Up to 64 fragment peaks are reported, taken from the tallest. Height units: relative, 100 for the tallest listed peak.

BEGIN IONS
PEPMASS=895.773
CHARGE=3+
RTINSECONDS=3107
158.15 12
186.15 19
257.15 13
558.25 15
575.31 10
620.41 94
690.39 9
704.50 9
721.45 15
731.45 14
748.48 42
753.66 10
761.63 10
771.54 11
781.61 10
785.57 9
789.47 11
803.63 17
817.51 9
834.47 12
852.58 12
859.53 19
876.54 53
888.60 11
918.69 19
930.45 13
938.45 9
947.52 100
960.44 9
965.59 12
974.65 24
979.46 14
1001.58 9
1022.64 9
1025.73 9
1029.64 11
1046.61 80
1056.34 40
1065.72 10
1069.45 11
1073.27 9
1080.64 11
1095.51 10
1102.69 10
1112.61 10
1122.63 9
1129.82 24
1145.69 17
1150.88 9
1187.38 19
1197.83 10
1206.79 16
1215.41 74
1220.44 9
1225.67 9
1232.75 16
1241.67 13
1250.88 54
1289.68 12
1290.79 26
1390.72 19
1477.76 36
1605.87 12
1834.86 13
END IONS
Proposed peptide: NAAGNFYINDKSTGSVVAQQPFGGSR - 99%
PTMs: none
Chemical formula: C116H177N35O39
Theoretical neutral mass: 2684.2943 Da
Matched intensity: 74%
Bonds covered: 17 of 25
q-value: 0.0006
Species: Pogona vitticeps
Precursor neutral mass: 2684.297 Da
Peak assignments: 620.41 y6, 748.48 y7, 876.54 y8, 947.52 y9, 1046.61 y10, 1145.69 y11, 1232.75 y12, 1289.68 y13, 1390.72 y14, 1477.76 y15, 1605.87 y16, 803.63 y16 2+, 1834.86 y18, 974.65 y19 2+, 1056.34 y20 2+, 704.50 y20 3+, 1129.82 y21 2+, 753.66 y21 3+, 1215.41 y23 2+, 1250.88 y24 2+, 186.15 b2, 257.15 b3, 575.31 b6, 1080.64 b10, 731.45 y7-NH3, 859.53 y8-NH3, 930.45 y9-NH3, 1029.64 y10-NH3, 1241.67 y24-H2O 2+, 558.25 b6-NH3, 721.45 b7-NH3, 1073.27 b21-H2O 2+, 158.15 a2 or y1-NH3, 834.47 b8-NH3 or y24 3+, 965.59 b9 or y19-H2O 2+

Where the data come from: Sample: Pogona vitticeps. Proteolytic enzyme: trypsin. The experiment used Orbitrap Fusion Lumos as its mass spectrometer. MS2 resolution: low (0.5 m/z tolerance).